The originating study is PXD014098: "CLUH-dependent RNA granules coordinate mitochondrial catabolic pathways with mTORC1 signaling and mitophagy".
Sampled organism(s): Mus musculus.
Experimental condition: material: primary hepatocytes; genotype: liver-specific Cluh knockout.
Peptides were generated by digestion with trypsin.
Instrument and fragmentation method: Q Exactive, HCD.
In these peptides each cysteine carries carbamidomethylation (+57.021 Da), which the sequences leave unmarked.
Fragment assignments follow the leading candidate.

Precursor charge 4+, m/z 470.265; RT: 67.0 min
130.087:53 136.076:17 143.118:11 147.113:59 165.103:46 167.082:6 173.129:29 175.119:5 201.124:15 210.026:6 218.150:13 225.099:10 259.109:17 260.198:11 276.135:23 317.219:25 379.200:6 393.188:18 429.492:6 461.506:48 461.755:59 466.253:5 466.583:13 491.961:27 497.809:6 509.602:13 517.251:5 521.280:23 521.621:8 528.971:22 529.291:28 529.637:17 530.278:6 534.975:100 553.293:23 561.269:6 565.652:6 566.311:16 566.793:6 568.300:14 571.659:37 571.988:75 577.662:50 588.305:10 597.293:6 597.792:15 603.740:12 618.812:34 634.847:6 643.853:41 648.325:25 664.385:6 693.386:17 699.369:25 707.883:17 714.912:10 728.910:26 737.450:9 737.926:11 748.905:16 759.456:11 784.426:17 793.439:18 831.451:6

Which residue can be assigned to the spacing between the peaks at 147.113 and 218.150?
Between the peaks lies a gap of 71.037, matching alanine (A), for which the residue mass is 71.037.

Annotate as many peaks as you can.
y1 147.113 | y2 218.150 | y3 317.219 | y9^2+ 497.809 | y13^3+ 491.961 | y14^3+ 534.975 | y15^3+ 577.662 | b2 276.135 | b6^2+ 393.188 | b13^3+ 521.280 | y1-NH3 130.087 | y2-NH3 201.124 | y14-NH3^2+ 793.439 | b2-NH3 259.109

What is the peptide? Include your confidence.
FQEHSRVPVIRPDVAK, confident